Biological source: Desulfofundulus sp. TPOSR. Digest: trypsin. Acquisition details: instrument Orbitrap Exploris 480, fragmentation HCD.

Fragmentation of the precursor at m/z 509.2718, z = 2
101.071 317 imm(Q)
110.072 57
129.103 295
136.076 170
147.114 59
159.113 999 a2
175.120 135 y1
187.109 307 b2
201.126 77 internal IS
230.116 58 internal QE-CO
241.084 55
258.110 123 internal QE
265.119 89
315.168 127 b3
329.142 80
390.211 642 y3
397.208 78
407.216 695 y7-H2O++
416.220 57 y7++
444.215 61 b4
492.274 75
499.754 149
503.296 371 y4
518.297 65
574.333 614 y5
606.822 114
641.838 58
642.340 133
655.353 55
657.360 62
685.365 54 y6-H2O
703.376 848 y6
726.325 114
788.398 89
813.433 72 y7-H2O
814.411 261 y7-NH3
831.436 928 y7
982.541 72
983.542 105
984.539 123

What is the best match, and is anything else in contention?
SVQEAISQR [firm]

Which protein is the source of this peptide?
N-methylhydantoinase A/oxoprolinase/acetone carboxylase, beta subunit (SAMN02745219_00450, A0A1M6BMS4, Desulfofundulus thermosubterraneus), residues 199 to 207.

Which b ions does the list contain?
b2, b3 and b4.

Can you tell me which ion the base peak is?
m/z 159.113 represents a2, namely the first 2 residues (SV), charge 1+, minus CO.